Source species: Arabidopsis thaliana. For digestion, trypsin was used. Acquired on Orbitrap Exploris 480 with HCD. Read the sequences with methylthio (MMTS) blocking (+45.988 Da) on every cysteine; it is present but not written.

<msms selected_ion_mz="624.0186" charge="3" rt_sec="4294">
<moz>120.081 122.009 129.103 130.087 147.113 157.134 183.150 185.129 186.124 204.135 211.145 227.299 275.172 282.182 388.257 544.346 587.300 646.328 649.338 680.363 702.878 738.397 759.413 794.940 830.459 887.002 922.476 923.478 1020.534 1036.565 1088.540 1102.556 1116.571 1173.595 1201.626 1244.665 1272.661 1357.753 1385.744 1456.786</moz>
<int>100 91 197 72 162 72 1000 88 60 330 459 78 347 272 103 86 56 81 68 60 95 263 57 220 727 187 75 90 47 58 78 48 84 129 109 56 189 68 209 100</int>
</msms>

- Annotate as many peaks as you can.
  129.103 y1-H2O, 130.087 y1-NH3, 147.113 y1, 157.134 int. IA-CO, 183.150 a2, 185.129 int. IA, 186.124 y2-H2O, 204.135 y2, 211.145 b2, 275.172 y3, 282.182 b3, 388.257 y4, 544.346 y6, 702.878 y13^2, 738.397 y14^2, 794.940 y15^2, 830.459 y16^2, 887.002 y17^2, 923.478 y9, 1020.534 y10

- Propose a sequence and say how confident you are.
  PIALAVERPTYDGVIAGK
ID confidence: 0.99

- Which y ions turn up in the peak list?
  y1, y2, y3, y4, y6, y9, y10, y13, y14, y15, y16 and y17.

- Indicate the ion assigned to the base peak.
  Assignment for m/z 183.150: a2, i.e. the first 2 residues (PI), charge 1+, minus CO.

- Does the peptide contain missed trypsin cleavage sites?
  None.

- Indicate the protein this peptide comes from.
  Coiled-coil domain-containing protein 86 (AXX17_At2g27640, A0A178VQH4), residues 63 to 80 (other genes whose proteins hold it: 1).